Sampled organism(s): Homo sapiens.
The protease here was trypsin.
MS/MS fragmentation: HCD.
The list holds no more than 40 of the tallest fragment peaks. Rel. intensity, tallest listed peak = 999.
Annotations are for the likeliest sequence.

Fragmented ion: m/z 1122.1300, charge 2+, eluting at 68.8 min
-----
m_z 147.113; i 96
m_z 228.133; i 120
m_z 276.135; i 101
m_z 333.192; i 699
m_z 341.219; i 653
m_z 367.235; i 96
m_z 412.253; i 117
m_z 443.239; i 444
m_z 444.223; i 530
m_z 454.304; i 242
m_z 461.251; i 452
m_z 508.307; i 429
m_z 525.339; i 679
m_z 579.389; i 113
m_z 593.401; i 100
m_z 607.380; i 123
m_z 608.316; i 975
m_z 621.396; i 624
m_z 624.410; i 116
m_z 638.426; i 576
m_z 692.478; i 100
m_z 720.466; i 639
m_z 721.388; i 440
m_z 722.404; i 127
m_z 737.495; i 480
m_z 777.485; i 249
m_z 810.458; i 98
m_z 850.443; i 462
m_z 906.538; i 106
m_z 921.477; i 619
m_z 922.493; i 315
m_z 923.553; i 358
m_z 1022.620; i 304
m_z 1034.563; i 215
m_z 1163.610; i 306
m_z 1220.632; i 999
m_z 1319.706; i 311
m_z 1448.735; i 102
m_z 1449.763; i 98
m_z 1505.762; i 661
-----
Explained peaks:
m/z 147.113: y1
m/z 333.192: y2
m/z 461.251: y3
m/z 608.316: y4
m/z 850.443: y6
m/z 921.477: y7
m/z 1034.563: y8
m/z 1163.610: y9
m/z 1220.632: y10
m/z 1319.706: y11
m/z 1448.735: y12
m/z 1505.762: y13
m/z 228.133: b2
m/z 341.219: b3
m/z 454.304: b4
m/z 525.339: b5
m/z 638.426: b6
m/z 737.495: b7
m/z 923.553: b9
m/z 1022.620: b10
m/z 443.239: y3-H2O
m/z 444.223: y3-NH3
m/z 508.307: b5-NH3
m/z 621.396: b6-NH3
m/z 720.466: b7-NH3
m/z 777.485: b8-NH3
m/z 906.538: b9-NH3
m/z 276.135: FQ internal
Proposed peptide: NLLLALVGEVGELAELFQWK via the M+1 peak (high, 90%)
PTMs: none
Molecular formula: C106H168N24O29
Bonds covered: 17 of 19
Neutral mass: 2242.245 Da (M+1 peak)